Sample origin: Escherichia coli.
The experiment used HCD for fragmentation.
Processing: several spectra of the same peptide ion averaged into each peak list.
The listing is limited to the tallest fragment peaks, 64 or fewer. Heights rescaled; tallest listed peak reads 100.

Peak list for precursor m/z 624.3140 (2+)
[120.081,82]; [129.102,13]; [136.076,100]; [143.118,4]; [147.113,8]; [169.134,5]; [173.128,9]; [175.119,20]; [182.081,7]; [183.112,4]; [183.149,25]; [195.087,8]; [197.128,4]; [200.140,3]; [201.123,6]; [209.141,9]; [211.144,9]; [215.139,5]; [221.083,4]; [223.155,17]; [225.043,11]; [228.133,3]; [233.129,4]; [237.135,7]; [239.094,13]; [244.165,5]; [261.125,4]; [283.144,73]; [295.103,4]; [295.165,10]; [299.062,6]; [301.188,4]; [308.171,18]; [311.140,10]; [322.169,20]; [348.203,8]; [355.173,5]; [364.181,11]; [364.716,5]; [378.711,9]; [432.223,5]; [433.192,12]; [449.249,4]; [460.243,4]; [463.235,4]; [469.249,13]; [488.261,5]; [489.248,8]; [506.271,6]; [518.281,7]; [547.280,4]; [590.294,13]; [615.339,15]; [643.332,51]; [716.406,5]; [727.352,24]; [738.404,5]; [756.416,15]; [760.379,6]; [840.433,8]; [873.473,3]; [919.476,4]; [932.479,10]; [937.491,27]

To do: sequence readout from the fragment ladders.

Precursor m/z 624.3140 at 2+ works out to 1246.613 Da neutral mass.

Take water plus a proton (19.018) as the start and read the y series from the C-terminus:
y1 182.081: +163.063 = Y
y2 295.165: +113.084 = L/I
y3 432.223: +137.058 = H
y4 489.248: +57.025 = G
y5 590.294: +101.046 = T
y6 727.352: +137.058 = H
y7 840.433: +113.081 = L/I
y8 937.491: +97.058 = P
The whole peptide (MH+) lies 310.13 above the last y ion, matching tentatively F + Y, order unknown

So far the sequence reads {310.13}PLHTGHLY, with masses in place of the unread parts. L is written for L/I.

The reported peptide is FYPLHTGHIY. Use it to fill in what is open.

FY accounts for the 310.13 gap (calc. 310.132).
The whole peptide comes to 1246.613 Da, against 1246.613 measured.

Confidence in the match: 99%
Ion assignments: imm(F) (120.081); imm(Y) (136.076); y(1) (182.081); int(PL-CO) (183.149); int(GH) (195.087); int(PL) (211.144); int(YP-CO) (233.129); int(YP) (261.125); a(2) (283.144); y(2) (295.165); int(GHI) (308.171); b(2) (311.140); int(PLH) (348.203); y(6)-H2O^2+ (355.173); y(6)^2+ (364.181); y(3) (432.223); int(HTGH) (433.192); int(PLHT) (449.249); y(8)-H2O^2+ (460.243); y(8)^2+ (469.249); y(4) (489.248); int(PLHTG) (506.271); y(5) (590.294); int(PLHTGH) (643.332); y(6) (727.352); y(7) (840.433); y(8)-H2O (919.476); y(8) (937.491)